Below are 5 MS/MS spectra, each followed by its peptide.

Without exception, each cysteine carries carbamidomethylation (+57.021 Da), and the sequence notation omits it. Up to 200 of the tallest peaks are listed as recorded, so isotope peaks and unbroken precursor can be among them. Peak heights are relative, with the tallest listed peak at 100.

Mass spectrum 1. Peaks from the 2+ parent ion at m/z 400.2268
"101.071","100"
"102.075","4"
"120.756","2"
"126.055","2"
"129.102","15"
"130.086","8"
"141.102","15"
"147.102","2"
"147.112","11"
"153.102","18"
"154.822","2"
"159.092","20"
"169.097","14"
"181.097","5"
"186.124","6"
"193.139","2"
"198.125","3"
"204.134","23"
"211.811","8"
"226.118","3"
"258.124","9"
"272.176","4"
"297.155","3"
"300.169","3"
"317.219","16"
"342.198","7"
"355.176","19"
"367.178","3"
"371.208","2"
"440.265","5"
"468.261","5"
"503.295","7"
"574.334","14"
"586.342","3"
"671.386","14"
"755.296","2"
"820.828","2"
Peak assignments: y1 +K = 147.112, y2 +G = 204.134, y3 +L = 317.219, y4 +W = 503.295, y5 +A = 574.334, y6 +P = 671.386, b2 +QP = 226.118, b3 +A = 297.155, y1-H2O = 129.102, y1-NH3 = 130.086, y2-H2O = 186.124, a1 = 101.071, a2 = 198.125, internal PA-CO = 141.102, internal PA = 169.097, internal AW = 258.124, internal WL-CO = 272.176, internal WL = 300.169, internal PAW = 355.176, internal AWL = 371.208, internal PAWL = 468.261, W immonium = 159.092, a1 M+1 = 102.075
Likeliest peptide: QPAWLGK (0.99)

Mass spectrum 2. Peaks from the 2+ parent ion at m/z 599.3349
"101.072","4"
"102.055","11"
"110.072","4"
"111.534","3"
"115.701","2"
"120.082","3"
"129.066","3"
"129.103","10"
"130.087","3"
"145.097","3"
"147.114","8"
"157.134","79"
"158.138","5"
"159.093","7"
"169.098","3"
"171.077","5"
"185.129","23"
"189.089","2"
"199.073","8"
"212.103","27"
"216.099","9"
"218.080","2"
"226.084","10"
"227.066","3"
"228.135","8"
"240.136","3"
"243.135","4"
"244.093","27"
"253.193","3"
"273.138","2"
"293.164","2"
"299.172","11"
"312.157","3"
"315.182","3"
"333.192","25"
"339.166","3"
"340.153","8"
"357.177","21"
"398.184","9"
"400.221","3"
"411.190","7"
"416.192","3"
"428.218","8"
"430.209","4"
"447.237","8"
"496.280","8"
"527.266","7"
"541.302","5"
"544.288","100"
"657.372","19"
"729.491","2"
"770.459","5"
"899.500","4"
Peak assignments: y1 +K = 147.114, y2 +W = 333.192, y3 +N = 447.237, y4 +P = 544.288, y5 +I = 657.372, y6 +L = 770.459, y7 +E = 899.500, b2 +AL = 185.129, b3 +N = 299.172, b4 +E = 428.218, b5 +L = 541.302, y1-H2O = 129.103, y1-NH3 = 130.087, y2-H2O = 315.182, y3-NH3 = 430.209, y4-NH3 = 527.266, b4-NH3 = 411.190, a2 = 157.134, a4 = 400.221, internal PN = 212.103, internal NE-CO = 216.099, internal NE-H2O = 226.084, internal LN = 228.135, internal EL = 243.135, internal NE = 244.093, internal LNE-H2O = 339.166, internal LNE = 357.177, internal PNW = 398.184, E immonium = 102.055, W immonium = 159.093, a2 M+1 = 158.138
Likeliest peptide: ALNELIPNWK (0.99)

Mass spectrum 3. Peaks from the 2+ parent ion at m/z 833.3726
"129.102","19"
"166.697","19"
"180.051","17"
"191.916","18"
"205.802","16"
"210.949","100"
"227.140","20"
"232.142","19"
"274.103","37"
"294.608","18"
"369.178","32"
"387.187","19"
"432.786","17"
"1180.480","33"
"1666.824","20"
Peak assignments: y2 +GR = 232.142, y11 = 1180.480, b3 +DGT = 274.103, b4 +L = 387.187, b4-H2O = 369.178
Likeliest peptide: DGTLVTVSCAEGDEGR (0.90)

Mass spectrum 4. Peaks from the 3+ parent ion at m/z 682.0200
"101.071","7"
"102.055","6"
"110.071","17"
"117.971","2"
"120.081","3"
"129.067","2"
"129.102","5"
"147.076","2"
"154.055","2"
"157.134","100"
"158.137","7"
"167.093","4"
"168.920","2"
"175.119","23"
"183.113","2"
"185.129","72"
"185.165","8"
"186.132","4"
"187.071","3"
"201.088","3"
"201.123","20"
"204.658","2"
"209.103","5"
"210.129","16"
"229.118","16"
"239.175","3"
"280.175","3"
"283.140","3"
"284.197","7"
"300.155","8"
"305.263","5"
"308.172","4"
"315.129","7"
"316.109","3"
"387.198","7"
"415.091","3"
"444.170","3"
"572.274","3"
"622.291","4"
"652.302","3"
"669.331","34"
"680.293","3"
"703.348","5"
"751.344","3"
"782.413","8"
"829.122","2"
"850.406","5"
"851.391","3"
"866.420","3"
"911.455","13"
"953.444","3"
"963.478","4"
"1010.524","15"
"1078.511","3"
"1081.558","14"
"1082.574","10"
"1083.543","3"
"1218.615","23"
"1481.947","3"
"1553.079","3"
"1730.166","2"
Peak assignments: y1 +R = 175.119, y3 +PD = 387.198, y5 +GQ = 572.274, y6 +P = 669.331, y7 +L = 782.413, y8 +E = 911.455, y9 +V = 1010.524, y10 +A = 1081.558, y11 +H = 1218.615, b2 +AL = 185.129, b3 +V = 284.197, b9 = 963.478, y6-NH3 = 652.302, a2 = 157.134, internal EG = 187.071, internal VE-CO = 201.123, internal HA = 209.103, internal VE = 229.118, internal PGQ = 283.140, internal AVE = 300.155, internal VHA = 308.172, internal GEQ = 315.129, internal EGEQ = 444.170, Q immonium = 101.071, E immonium = 102.055, H immonium = 110.071, a2 M+1 = 158.137, b2 M+1 = 186.132
Likeliest peptide: ALVEGEQVHAVELPGQPDR (0.99)

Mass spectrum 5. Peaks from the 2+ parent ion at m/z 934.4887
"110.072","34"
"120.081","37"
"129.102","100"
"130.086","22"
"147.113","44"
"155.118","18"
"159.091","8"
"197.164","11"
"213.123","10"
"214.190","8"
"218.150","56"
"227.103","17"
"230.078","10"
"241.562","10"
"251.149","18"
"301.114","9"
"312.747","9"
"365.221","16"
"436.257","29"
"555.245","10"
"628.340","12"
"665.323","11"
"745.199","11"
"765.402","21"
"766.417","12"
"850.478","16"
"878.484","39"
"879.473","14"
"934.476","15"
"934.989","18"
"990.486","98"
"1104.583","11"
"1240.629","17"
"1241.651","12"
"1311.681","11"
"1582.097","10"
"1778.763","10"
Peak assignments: y1 +K = 147.113, y2 +A = 218.150, y3 +F = 365.221, y4 +A = 436.257, y6 +ND = 665.323, y9 +PEV = 990.486, y11 +HL = 1240.629, y12 +A = 1311.681, b5 = 628.340, b6 +H = 765.402, b7 +L = 878.484, b9 +PE = 1104.583, y1-H2O = 129.102, y1-NH3 = 130.086, a2 = 214.190, internal PE = 227.103, internal ND = 230.078, internal HL = 251.149, internal NDA = 301.114, H immonium = 110.072, F immonium = 120.081, W immonium = 159.091
Likeliest peptide: KIEWAHLPEVNDAFAK (0.99)

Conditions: The specimen is from Cupriavidus necator H16. Proteins were cut into peptides with trypsin. MS used: Q Exactive HF. Fragments with a clear isotope pattern were recalculated as singly charged ions.